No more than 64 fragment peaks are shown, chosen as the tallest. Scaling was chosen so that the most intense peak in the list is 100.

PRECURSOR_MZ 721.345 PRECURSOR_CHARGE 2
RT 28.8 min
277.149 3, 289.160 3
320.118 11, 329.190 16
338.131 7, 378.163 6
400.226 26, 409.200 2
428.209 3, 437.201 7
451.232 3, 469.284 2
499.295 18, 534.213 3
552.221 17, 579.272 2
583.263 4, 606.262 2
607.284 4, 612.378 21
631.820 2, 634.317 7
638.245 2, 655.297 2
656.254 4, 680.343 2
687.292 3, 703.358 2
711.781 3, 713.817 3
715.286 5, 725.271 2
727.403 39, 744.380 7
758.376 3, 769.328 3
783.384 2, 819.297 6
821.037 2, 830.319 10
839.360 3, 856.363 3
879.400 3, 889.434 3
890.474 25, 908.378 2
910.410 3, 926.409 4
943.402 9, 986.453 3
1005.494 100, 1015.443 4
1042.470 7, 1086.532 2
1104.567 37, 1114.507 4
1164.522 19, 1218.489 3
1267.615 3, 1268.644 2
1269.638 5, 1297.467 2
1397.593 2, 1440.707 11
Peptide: SSYVDYDLVAPGR - confident, 99%
Modifications: none
Elemental formula: C64H96N16O22
Share of listed intensity explained: 71%
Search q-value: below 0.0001
Source protein: Fimbrin (PDIGIT_LOCUS8514, A0A9W4XKY7)
Protein positions: 619-631
Taxon: Periconia digitata
Peaks accounted for: y3 (329.190); y4 (400.226); y5 (499.295); y6 (612.378); y7 (727.403); y8 (890.474); y9 (1005.494); y10 (1104.567); y11 (1267.615); y11(2+) (634.317); b3 (338.131); b4 (437.201); b5 (552.221); b6 (715.286); b7 (830.319); b8 (943.402); b9 (1042.470); y10-H2O (1086.532); b3-H2O (320.118); b5-H2O (534.213); a6 (687.292); internal-YVD (378.163)

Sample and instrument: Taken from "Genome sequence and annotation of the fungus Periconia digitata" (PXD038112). The origin of the sample is Periconia digitata. For digestion, trypsin was used. Run on timsTOF Pro.